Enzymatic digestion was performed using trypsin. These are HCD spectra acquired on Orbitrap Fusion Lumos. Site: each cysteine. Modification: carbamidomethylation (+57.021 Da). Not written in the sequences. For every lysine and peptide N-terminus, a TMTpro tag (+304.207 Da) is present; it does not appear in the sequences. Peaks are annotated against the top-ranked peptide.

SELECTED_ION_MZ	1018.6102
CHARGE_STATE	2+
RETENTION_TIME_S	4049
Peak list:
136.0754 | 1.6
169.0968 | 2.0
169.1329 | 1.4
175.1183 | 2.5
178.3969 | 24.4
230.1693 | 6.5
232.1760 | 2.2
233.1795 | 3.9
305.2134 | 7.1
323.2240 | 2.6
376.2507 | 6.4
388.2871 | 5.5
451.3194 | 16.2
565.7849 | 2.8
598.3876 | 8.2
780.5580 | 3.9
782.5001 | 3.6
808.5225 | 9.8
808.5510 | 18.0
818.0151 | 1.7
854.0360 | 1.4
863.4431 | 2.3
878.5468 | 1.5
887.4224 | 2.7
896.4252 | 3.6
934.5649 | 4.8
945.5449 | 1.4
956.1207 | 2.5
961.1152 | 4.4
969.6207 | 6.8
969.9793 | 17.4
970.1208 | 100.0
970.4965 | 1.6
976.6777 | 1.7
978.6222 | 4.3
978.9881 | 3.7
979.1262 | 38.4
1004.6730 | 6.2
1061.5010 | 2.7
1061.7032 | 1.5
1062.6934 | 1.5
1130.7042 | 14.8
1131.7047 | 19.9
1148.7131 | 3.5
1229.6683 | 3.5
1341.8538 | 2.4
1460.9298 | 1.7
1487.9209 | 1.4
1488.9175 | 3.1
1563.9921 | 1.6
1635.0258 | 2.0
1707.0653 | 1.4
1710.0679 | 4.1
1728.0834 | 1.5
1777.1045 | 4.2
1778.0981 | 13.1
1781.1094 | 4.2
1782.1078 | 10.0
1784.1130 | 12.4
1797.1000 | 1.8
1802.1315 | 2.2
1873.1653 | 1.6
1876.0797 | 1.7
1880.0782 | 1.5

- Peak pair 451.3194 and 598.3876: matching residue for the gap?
  Gap: 147.0682 | Match: phenylalanine (F) | Residue mass: 147.0684

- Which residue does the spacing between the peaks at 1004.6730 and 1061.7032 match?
  They sit 57.0302 apart, and that matches glycine (G) (residue mass 57.0215).

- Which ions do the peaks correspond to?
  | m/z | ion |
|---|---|
| 451.3194 | y1 |
| 598.3876 | y2 |
| 808.5225 | y4 |
| 376.2507 | b1 |
| 808.5510 | b2 |
| 1004.6730 | b4 |
| 1061.7032 | b5 |
| 934.5649 | y6-H3PO4 |
| 1487.9209 | b9-H3PO4 |
| 780.5580 | a2 |
| 976.6777 | a4 |
| 969.6207 | parent-H3PO4 2+ |
| 305.2134 | cleaved tag |

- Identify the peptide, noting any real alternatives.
  AKPVGS[+79.9663]PLFK
Chance of being right: 99%
Competing matches: none close

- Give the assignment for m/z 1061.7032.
  The peak at m/z 1061.7032 belongs to b5, i.e. the first 5 residues (AKPVG), charge 1+.